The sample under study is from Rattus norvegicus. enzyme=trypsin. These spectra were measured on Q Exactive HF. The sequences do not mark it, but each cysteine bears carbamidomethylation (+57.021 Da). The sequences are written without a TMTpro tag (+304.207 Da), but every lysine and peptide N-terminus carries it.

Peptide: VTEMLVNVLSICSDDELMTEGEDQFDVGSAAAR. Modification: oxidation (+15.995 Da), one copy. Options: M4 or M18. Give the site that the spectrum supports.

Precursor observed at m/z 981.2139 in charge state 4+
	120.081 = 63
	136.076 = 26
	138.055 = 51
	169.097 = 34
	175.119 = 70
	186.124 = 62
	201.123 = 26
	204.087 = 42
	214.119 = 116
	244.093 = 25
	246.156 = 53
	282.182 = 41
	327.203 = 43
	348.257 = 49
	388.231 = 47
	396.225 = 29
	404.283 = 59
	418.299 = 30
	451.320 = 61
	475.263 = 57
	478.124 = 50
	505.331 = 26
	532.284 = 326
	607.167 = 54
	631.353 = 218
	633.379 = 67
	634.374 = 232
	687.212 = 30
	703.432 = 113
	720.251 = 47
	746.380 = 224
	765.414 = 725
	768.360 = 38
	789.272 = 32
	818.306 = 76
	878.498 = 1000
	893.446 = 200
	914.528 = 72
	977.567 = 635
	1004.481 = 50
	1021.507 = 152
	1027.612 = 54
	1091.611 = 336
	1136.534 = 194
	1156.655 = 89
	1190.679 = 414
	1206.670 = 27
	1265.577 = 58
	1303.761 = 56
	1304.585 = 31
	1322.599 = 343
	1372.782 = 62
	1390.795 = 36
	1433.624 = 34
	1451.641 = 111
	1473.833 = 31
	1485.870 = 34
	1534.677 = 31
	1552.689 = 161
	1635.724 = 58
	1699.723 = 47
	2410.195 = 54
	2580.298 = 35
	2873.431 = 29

The site is M18, and the peptide is written VTEMLVNVLSICSDDELM(ox)TEGEDQFDVGSAAAR. The evidence from b4 at 765.414, b5 at 878.498 and b6 at 977.567 fits M18 and not M4.

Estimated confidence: confident, 99%
Peak annotations: {"imm F": 120.081, "y1": 175.119, "int VN-CO": 186.124, "int LS": 201.123, "int VN": 214.119, "int DQ": 244.093, "y2": 246.156, "int LVN": 327.203, "y4": 388.231, "b1": 404.283, "y5": 475.263, "int CSDD": 478.124, "b2": 505.331, "y6": 532.284, "y7": 631.353, "b3": 634.374, "y8": 746.380, "b4": 765.414, "b5": 878.498, "y9": 893.446, "b6": 977.567, "y10-NH3": 1004.481, "y10": 1021.507, "b7": 1091.611, "y11": 1136.534, "b8": 1190.679, "y12": 1265.577, "b9": 1303.761, "y13-H2O": 1304.585, "y13": 1322.599, "b10-H2O": 1372.782, "b10": 1390.795, "y14-H2O": 1433.624, "y14": 1451.641, "b11-H2O": 1485.870, "y15-H2O": 1534.677, "y15": 1552.689, "y30-H2O(2+)": 1635.724, "y16": 1699.723}